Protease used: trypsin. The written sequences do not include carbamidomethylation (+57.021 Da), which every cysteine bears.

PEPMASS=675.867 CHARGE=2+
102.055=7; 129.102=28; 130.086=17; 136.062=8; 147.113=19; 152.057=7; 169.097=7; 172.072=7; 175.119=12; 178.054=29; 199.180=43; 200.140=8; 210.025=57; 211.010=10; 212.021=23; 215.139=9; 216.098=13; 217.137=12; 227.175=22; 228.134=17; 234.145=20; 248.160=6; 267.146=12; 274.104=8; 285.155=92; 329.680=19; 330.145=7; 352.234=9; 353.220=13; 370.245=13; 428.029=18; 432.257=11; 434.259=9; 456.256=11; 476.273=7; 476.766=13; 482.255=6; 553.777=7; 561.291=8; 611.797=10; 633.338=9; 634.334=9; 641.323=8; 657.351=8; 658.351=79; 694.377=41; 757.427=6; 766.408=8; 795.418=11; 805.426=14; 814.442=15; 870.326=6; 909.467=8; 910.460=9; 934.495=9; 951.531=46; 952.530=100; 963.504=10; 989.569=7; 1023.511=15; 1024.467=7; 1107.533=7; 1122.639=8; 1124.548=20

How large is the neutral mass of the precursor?
The value is 1349.719 Da, the product of (m/z − 1.00728) and 2.

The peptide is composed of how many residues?
Its length is 12 residues.

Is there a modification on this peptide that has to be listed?
Negative.

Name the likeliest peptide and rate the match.
LLTNNTPYSISK [near certain, 99%]

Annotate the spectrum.
147.113 is y_1 | 234.145 is y_2 | 434.259 is y_4 | 694.377 is y_6 | 795.418 is y_7 | 909.467 is y_8 | 1023.511 is y_9 | 1124.548 is y_10 | 227.175 is b_2 | 657.351 is b_6 | 129.102 is y_1-H2O | 130.086 is y_1-NH3 | 1107.533 is y_10-NH3 | 553.777 is y_10-H2O^2+ | 199.180 is a_2

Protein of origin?
DNA-binding protein (ACR79_02910, W8TWM6), residues 14 to 25 (shared; other genes: 4).

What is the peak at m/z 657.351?
m/z 657.351 = b_6; the first 6 residues (LLTNNT), charge 1+.